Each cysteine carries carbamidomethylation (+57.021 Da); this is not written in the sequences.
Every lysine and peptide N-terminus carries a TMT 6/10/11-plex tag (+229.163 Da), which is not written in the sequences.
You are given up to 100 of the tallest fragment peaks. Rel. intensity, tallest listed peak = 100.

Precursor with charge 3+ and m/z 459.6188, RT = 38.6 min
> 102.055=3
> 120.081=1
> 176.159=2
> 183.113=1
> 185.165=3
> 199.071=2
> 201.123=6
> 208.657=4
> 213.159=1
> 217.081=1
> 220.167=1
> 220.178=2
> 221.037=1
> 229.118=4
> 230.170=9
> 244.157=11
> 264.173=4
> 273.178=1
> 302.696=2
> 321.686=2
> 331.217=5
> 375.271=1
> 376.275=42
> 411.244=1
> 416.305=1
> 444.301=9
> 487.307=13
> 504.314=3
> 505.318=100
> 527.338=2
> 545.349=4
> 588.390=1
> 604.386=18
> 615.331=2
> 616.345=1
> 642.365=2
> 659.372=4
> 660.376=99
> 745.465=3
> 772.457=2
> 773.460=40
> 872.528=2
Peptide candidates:
1. TITDLVEK (high)
Modified residues: only the fixed ones; Calculated mass: 1375.8328 Da; Error: +1.3 ppm; Explained intensity: 92%; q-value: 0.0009; Order not fixed by the main ion series: none
Assignments: 102.055 imm(E); 185.165 internal-LV-CO; 199.071 internal-TD-H2O; 201.123 internal-DL-CO; 213.159 internal-LV; 217.081 internal-TD; 229.118 internal-DL; 230.170 whole tag; 244.157 y2-H2O²⁺; 302.696 y3²⁺; 331.217 b1; 376.275 y1; 416.305 a2; 444.301 b2; 487.307 y2-H2O; 505.318 y2; 527.338 b3-H2O; 545.349 b3; 604.386 y3; 642.365 b4-H2O; 660.376 b4; 745.465 a5; 773.460 b5; 872.528 b6

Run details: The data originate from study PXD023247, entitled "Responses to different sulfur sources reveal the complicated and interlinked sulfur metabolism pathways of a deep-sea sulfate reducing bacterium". Taxon: Oceanidesulfovibrio marinus. Experimental condition: run type: fraction series; strain: CS1; material: cells. enzyme=trypsin. The instrument was Q Exactive Plus, and the fragmentation method was HCD.